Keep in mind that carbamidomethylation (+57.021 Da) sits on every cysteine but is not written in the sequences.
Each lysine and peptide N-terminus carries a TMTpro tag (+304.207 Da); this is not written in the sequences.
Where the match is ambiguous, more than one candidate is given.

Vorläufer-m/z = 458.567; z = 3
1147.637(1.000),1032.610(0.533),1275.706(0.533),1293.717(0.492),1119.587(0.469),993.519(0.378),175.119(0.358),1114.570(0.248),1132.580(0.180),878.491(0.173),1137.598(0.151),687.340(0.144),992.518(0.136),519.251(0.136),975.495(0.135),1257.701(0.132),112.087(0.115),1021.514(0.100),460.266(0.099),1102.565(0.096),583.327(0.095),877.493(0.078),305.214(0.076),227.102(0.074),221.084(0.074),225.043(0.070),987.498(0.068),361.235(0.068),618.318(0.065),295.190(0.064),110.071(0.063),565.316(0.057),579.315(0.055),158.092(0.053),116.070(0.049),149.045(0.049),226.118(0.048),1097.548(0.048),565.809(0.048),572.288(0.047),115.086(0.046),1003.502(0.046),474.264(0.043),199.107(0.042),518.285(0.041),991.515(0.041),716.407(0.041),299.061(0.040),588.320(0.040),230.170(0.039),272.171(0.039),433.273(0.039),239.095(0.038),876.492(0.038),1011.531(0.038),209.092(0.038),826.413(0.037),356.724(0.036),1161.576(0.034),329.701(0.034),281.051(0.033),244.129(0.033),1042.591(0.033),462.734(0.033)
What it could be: {"QRS(ph)VSQER": "fairly confident, 90%"}
Modifications: phosphorylation on S3; Elemental formula: C46[13C]7H94N17[15N]2O21P; Explained intensity: 14%; Bonds covered: 5 of 7; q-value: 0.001; Protein: Rho GTPase-activating protein 21 (Arhgap21, A0A8I6GDA1); Position in protein: 458-465; Taxon: Rattus norvegicus; Observed mass: 1372.679 Da; Order taken from the database: S5-E7
Ion assignments: Imm-R-17 at 112.087 | y1-17 at 158.092 | y1 at 175.119 | b2^2 at 295.190 | whole tag at 305.214 | b3-98^2 at 329.701 | b1 at 433.273 | b5-18^2 at 462.734 | y4 at 519.251 | y5 at 618.318 | y6-98 at 687.340

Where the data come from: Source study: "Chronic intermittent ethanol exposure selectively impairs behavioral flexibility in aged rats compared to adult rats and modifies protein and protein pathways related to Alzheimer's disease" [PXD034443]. This one is from Rattus norvegicus. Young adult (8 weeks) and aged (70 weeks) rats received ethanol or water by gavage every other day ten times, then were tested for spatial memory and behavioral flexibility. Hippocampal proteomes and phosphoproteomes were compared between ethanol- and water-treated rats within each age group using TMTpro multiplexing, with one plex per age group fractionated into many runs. Conditions of this sample: material: hippocampus; time: aged (70 weeks old at start); extract: phosphopeptide enrichment; tmt mix: ethanol gavage and water gavage rats; fraction: 11. The peptides result from digestion with trypsin. The instrument was Q Exactive HF.